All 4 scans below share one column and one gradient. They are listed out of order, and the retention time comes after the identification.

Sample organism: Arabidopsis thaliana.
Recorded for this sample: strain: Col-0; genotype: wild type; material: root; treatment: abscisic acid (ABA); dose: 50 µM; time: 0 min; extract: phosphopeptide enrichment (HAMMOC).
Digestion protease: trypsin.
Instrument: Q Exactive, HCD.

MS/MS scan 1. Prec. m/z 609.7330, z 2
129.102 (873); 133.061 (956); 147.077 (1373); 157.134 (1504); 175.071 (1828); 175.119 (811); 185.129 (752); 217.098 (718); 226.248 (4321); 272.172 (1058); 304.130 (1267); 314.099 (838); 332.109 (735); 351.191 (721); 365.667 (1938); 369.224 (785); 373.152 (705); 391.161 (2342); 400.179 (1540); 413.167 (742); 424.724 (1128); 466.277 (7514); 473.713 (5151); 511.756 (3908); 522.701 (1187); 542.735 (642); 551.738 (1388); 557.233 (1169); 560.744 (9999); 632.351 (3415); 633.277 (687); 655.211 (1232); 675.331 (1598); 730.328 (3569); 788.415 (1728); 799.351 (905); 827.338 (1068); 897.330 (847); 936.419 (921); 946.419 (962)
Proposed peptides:
* SSFS(ph)PS(ph)PPPR	very strong
Labelled peaks: 560.744 precursor-H3PO4 2+; 466.277 y4; 473.713 y8-H3PO4 2+; 730.328 y6; 632.351 y6-H3PO4; 391.161 b4-H3PO4; 365.667 y6 2+; 175.071 b2; 400.179 y7-H3PO4 2+; 147.077 a2; 304.130 b3-H2O; 655.211 b6-H3PO4; 522.701 y8 2+; 272.172 y2; 946.419 y8-H3PO4; 799.351 y7-H3PO4; 897.330 y7; 175.119 y1; 369.224 y3; 633.277 y5
RT: 43.5 min

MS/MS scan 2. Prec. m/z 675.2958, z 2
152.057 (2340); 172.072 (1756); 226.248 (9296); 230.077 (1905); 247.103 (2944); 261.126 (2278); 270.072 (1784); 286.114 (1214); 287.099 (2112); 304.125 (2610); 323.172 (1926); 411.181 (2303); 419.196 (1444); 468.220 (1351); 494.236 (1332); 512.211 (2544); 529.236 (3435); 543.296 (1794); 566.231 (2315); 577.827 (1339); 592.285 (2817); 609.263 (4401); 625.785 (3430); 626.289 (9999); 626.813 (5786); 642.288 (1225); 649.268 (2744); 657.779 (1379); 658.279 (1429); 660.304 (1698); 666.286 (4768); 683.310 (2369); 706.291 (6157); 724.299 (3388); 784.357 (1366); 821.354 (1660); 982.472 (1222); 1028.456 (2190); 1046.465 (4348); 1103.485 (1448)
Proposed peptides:
* LM(ox)GTM(ox)TGPPQGNN	very strong
Labelled peaks: 626.289 y6; 706.291 b7-H2O; 666.286 precursor-H2O 2+; 609.263 y6-NH3; 1046.465 b10; 529.236 y5; 724.299 b7; 247.103 y2; 649.268 b6-H2O; 304.125 y3; 512.211 y5-NH3; 683.310 y7; 566.231 b5; 261.126 b2; 1028.456 b10-H2O; 287.099 y3-NH3; 323.172 int(PPQ); 230.077 y2-NH3; 172.072 int(GN); 660.304 b7-CH4SO; 821.354 b8; 1103.485 b11; 419.196 b4; 784.357 y8; 494.236 int(PPQGN); 982.472 b10-CH4SO; 286.114 y3-H2O
RT: 26.0 min

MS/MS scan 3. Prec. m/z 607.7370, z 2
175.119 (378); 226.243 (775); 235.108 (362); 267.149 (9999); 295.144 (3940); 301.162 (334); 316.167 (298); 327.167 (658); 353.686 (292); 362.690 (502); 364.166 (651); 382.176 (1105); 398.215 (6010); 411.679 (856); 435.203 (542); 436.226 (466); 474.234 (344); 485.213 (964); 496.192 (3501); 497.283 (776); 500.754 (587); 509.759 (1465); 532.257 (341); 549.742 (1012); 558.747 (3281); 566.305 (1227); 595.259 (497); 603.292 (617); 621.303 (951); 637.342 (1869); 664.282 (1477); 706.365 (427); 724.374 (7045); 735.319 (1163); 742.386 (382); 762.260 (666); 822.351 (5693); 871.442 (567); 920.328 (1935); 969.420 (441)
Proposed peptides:
* FFSAS(ph)VPGS(ph)R	very strong
Labelled peaks: 267.149 a2; 398.215 y4-H3PO4; 822.351 y8-H3PO4; 295.144 b2; 496.192 y4; 558.747 precursor-H3PO4 2+; 920.328 y8; 664.282 y6-H3PO4; 735.319 y7-H3PO4; 382.176 b3; 485.213 y9-H3PO4 2+; 621.303 b6-H3PO4; 411.679 y8-H3PO4 2+; 497.283 y5-H3PO4; 762.260 y6; 364.166 b3-H2O; 435.203 b4-H2O; 595.259 y5; 969.420 y9-H3PO4; 175.119 y1; 235.108 int(FS); 301.162 y3-H3PO4
RT: 66.9 min

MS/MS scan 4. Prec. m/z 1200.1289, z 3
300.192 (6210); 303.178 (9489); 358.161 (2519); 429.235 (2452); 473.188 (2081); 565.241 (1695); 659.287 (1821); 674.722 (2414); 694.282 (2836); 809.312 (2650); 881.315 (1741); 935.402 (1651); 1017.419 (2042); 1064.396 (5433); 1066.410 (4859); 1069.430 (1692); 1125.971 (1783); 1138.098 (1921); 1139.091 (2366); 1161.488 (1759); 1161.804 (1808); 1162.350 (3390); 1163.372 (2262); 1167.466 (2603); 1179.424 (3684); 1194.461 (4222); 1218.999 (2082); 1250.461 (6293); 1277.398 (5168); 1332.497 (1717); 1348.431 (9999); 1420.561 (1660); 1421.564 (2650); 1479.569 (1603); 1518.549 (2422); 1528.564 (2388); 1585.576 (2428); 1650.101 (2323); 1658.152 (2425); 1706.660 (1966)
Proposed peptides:
* SVLEDDFEEEEEKEENEGIADGS(ph)EDEM(ox)DQR	very strong
Labelled peaks: 1348.431 y11; 303.178 y2; 1250.461 y11-H3PO4; 300.192 b3; 1064.396 y9-H3PO4; 1277.398 y10; 1194.461 precursor-NH3 3+; 1179.424 y10-H3PO4; 694.282 y5; 809.312 y6; 1421.564 y24-H3PO4 2+; 1167.466 precursor-H3PO4 3+; 358.161 int(LED); 429.235 b4; 1585.576 y26 2+; 1518.549 y13; 674.722 y11 2+; 1650.101 y27 2+; 1218.999 b21 2+; 473.188 int(LEDD); 1706.660 y28 2+; 1138.098 y28 3+; 659.287 b6; 1125.971 b19 2+; 1161.488 b20 2+; 881.315 y15 2+; 1332.497 y22 2+; 565.241 y4; 1069.430 b18 2+; 1420.561 y13-H3PO4; 935.402 b8
RT: 80.2 min